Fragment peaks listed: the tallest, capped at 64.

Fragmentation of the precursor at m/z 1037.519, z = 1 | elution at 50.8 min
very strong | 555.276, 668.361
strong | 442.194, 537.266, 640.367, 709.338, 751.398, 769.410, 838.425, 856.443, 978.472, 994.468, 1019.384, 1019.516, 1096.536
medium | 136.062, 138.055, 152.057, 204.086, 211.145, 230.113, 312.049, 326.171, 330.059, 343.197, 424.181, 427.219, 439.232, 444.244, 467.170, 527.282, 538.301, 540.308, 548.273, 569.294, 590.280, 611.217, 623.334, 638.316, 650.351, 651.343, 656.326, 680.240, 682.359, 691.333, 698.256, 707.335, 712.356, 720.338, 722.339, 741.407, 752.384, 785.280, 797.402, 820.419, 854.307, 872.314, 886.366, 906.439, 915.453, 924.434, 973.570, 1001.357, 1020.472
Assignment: LPDTQITSY (almost certain, 99%)
Matched intensity: 52%
Organism: Homo sapiens
Measured neutral mass: 1036.512 Da
Stretches of unproven order: none
Peaks accounted for:
555.276 → b5
668.361 → b6
640.367 → a6
442.194 → int(PDTQ)
751.398 → b7-H2O
769.410 → b7
838.425 → b8-H2O
537.266 → b5-H2O
856.443 → b8
527.282 → a5
650.351 → b6-H2O
427.219 → b4
656.326 → int(PDTQIT)
924.434 → y8
752.384 → b7-NH3
444.244 → int(TQIT)
211.145 → b2
712.356 → y6
326.171 → b3
343.197 → int(TQI)
230.113 → int(TQ)

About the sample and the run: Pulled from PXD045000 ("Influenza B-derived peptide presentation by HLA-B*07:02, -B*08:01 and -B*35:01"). Organism: Homo sapiens. Conditions of this sample: strain: C1R.B*35:01; material: B-lymphoblastoid cells; genotype: transfected with HLA-B*35:01; treatment: uninfected; extract: HLA class I peptides immunopurified with W6/32 antibody; fraction: pool 5. The peptides under study were measured in the absence of a protease digestion step. Spectrometer: Q Exactive.